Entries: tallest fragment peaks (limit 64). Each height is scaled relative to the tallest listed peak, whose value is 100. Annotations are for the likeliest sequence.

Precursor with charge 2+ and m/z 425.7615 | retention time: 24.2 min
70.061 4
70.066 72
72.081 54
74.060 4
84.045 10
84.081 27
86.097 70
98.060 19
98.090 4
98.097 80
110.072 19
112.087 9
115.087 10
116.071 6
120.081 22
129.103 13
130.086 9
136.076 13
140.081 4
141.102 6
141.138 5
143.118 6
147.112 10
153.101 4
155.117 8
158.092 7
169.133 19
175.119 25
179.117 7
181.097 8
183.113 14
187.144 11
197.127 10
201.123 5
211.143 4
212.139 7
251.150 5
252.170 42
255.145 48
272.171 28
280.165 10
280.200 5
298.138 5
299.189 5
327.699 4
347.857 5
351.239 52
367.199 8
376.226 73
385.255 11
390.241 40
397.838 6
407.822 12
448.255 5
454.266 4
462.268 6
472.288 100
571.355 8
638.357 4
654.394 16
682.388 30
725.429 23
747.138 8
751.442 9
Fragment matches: immonium P 70.07, immonium V 72.08, b(1) 84.05, immonium L/I 86.10, immonium R-NH3 112.09, a(2) 153.10, y(1)-NH3 158.09, y(1) 175.12, b(2) 181.10, a(3) 252.17, b(3) 280.17, b(4) 367.20, y(5) 571.36
First choice: (+26.02)-GPVSPLVR [very weak, 30%]

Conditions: Proteolysis was carried out with trypsin. Spectra were recorded on Q Exactive HF using HCD fragmentation.